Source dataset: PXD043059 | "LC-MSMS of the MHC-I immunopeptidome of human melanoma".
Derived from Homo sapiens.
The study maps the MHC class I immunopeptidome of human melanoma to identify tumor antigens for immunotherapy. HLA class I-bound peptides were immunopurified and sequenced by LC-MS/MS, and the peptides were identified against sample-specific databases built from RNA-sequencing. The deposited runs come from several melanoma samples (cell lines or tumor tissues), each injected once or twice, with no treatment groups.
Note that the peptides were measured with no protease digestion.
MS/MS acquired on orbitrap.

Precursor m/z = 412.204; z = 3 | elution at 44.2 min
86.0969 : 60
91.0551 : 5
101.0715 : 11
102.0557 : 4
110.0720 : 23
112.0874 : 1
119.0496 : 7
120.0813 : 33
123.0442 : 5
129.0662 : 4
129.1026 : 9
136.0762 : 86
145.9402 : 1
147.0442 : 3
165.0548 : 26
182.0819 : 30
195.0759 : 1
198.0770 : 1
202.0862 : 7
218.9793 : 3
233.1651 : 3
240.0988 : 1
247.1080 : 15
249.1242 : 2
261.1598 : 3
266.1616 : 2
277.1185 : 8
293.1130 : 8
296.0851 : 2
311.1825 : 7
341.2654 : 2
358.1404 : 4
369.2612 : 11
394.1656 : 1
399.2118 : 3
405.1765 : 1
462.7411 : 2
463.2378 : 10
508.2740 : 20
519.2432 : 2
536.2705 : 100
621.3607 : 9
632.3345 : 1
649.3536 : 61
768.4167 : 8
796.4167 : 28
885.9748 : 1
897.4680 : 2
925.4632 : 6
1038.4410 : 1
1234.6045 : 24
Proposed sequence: RQNHLFEQY
Estimated probability: 0.99
Modified residues: none | Share of listed intensity explained: 81% | Bond coverage: 6 of 8 | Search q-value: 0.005 | Neutral mass: 1233.590 Da | Residues whose order the peaks leave open: R1-N3
Peak annotations: 86.0969 -> imm(L/I), 101.0715 -> imm(Q), 102.0557 -> imm(E), 110.0720 -> imm(H), 112.0874 -> imm(R-NH3), 120.0813 -> imm(F), 136.0762 -> imm(Y), 182.0819 -> y1, 233.1651 -> internal-LF-CO, 249.1242 -> internal-FE-CO, 261.1598 -> internal-LF, 277.1185 -> internal-FE, 293.1130 -> y2-NH3, 399.2118 -> b3, 405.1765 -> internal-FEQ, 463.2378 -> b7^2, 508.2740 -> a4, 519.2432 -> b4-NH3, 536.2705 -> b4, 621.3607 -> a5, 632.3345 -> b5-NH3, 649.3536 -> b5, 796.4167 -> b6, 897.4680 -> a7, 925.4632 -> b7, 1234.6045 -> parent